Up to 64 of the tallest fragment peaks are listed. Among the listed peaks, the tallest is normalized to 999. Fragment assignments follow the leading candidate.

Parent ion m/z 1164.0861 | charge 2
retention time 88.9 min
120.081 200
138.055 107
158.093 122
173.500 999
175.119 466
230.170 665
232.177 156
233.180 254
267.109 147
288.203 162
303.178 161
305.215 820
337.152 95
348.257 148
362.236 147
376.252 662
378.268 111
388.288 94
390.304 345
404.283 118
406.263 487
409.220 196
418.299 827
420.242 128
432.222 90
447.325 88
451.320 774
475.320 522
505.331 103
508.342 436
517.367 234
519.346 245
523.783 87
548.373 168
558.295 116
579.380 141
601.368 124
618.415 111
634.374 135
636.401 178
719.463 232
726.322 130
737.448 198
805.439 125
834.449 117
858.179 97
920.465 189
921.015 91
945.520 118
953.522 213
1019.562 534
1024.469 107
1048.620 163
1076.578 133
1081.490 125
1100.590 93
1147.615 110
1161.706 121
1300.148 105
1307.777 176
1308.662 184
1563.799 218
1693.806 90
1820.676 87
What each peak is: 175.119 [y1 +R], 303.178 [y2 +Q], 432.222 [y3 +E], 1024.469 [y9], 1081.490 [y10 +G], 1693.806 [y16], 418.299 [b1 +(tmtpro)-L], 505.331 [b2 +S], 634.374 [b3 +E], 834.449 [b5 +AE], 1076.578 [b7 +EL], 1147.615 [b8 +A], 158.093 [y1-NH3], 390.304 [a1], 120.081 [Imm-F], 305.215 [whole tag]
Proposed peptide: (tmtpro)-LSEAEELAVGSAAFSEEQR
Certainty: 99%
Other candidates: nothing close
Formula: C93[13C]7H160N24[15N]2O37
Precursor error: -1.6 ppm
Matched intensity: 26%
Bonds covered: 11 of 18
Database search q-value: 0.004
Taxon: Rattus norvegicus

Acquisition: Biological source: Rattus norvegicus. Sample details: material: whole brain. Digested with trypsin. For these measurements the instrument was Orbitrap Fusion and fragmentation was done by HCD.